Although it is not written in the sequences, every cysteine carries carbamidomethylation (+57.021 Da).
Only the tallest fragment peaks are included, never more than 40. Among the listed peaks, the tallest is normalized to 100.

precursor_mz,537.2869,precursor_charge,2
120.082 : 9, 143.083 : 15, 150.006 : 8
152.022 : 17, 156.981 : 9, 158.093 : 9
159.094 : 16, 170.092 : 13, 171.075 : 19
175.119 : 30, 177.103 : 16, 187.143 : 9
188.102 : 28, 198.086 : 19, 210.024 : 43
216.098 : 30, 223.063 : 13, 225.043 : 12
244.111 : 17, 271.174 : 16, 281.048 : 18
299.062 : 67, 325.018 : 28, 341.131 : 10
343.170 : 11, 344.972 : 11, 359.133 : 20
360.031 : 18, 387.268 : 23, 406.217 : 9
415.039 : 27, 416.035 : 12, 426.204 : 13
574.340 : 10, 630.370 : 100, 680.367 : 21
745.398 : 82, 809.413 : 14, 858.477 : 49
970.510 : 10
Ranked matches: {"NTLDGWVIR": 0.99}
Chemical formula: C48H76N14O14
Precursor mass error: -6.8 ppm
Backbone bonds with an ion: 5 of 8
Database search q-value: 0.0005
From protein: Origin recognition complex subunit 1 (CHLRE_10g455600v5, A0A2K3DBH8)
Residues: 498-506
Organism: Chlamydomonas reinhardtii
Precursor neutral mass: 1072.559 Da
Order not fixed by the main ion series: N1-T2, G5-W6, V7-I8
Matched peaks:
120.082 : 9 (?), 143.083 : 15 (?), 150.006 : 8 (?)
152.022 : 17 (?), 156.981 : 9 (?), 158.093 : 9 (y1-NH3)
159.094 : 16 (W immonium), 170.092 : 13 (?), 171.075 : 19 (?)
175.119 : 30 (y1), 177.103 : 16 (?), 187.143 : 9 (?)
188.102 : 28 (a2), 198.086 : 19 (b2-H2O), 210.024 : 43 (?)
216.098 : 30 (b2), 223.063 : 13 (?), 225.043 : 12 (?)
244.111 : 17 (?), 271.174 : 16 (y2-NH3), 281.048 : 18 (?)
299.062 : 67 (?), 325.018 : 28 (?), 341.131 : 10 (?)
343.170 : 11 (?), 344.972 : 11 (?), 359.133 : 20 (int. DGW)
360.031 : 18 (?), 387.268 : 23 (y3), 406.217 : 9 (?)
415.039 : 27 (?), 416.035 : 12 (?), 426.204 : 13 (?)
574.340 : 10 (?), 630.370 : 100 (y5), 680.367 : 21 (?)
745.398 : 82 (y6), 809.413 : 14 (?), 858.477 : 49 (y7)
970.510 : 10 (?)

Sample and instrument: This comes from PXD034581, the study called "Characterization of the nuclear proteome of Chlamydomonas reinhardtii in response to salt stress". Taxon: Chlamydomonas reinhardtii. Sample details: strain: CC-503 cw92 mt+; material: cells; extract: nuclear proteins; medium: TAP medium; time: 24 h. Protease used: trypsin. The instrument was maXis.